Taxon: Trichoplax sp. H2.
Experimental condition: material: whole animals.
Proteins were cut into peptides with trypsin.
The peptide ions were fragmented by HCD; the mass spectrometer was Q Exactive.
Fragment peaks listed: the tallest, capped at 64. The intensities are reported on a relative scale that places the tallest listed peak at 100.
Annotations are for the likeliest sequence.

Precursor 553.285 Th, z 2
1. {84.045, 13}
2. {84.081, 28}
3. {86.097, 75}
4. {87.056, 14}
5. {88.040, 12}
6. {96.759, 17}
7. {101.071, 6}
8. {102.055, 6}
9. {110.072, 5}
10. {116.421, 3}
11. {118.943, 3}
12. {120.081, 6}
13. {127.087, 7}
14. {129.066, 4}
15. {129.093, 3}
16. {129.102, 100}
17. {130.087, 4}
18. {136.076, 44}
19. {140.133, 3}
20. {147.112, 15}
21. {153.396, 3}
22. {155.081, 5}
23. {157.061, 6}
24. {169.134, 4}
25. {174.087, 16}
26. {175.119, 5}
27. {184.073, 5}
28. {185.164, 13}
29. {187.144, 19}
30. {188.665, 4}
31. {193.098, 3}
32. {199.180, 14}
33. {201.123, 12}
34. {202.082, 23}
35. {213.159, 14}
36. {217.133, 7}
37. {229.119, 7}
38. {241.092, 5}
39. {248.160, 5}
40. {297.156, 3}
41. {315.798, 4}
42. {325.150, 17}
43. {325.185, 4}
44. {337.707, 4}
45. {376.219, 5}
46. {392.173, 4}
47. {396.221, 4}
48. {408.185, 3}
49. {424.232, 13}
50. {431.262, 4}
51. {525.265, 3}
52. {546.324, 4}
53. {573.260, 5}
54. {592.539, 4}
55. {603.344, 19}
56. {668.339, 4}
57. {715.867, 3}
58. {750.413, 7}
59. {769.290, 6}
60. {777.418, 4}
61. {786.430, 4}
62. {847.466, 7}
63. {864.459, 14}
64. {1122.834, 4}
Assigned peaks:
  147.11 y1 +K
  248.16 y2 +T
  376.22 y3 +Q
  546.32 y5 +GI
  603.34 y6 +G
  750.41 y7 +F
  847.47 y8 +P
  424.23 y8²⁺
  202.08 b2 +NS
  129.10 y1-H2O
  130.09 y1-NH3
  184.07 b2-H2O
  241.09 b3-H2O
  87.06 a1
  174.09 a2
  84.05 Q-NH3 immonium
  84.08 K-NH3 immonium
  86.10 L/I immonium
  101.07 Q immonium
  120.08 F immonium
ID: NSGPFGGIQTK
Estimated probability: 99%
Modifications: none
Calculated mass: 1104.5564 Da
Share of listed intensity explained: 53%
Bond coverage: 8 of 10
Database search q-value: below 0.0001
Protein: Extracellular Endonuclease subunit A domain-containing protein (TRIADDRAFT_58865, B3S3W0)
Residues: 349-359
Neutral mass: 1104.555 Da